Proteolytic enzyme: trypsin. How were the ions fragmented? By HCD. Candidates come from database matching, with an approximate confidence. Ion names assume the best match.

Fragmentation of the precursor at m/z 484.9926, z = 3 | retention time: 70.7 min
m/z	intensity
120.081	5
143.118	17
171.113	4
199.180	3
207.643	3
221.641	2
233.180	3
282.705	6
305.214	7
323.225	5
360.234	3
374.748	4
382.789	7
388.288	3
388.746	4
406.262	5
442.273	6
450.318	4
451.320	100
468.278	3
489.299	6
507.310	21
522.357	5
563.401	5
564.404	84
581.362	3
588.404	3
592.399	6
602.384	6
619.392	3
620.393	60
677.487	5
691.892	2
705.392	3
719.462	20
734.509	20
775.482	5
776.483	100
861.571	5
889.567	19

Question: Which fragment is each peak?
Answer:
451.320  y1
564.404  y2
282.705  y2^2
677.487  y3
734.509  y4
406.262  b1
507.310  b2
620.393  b3
719.462  b4
776.483  b5
889.567  b6
489.299  b2-H2O
602.384  b3-H2O
592.399  a3
861.571  a6
143.118  int(GI-CO)
171.113  int(GI)
305.214  cleaved tag

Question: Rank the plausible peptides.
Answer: (tmtpro)-TTLVGIIK(tmtpro)
Certainty: 99%
Other contenders: nothing close

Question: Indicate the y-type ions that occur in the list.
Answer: y1, y2, y3 and y4.

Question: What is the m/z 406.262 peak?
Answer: It is b1 at m/z 406.262: the first residue (T), charge 1+.

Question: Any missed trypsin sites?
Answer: There are none.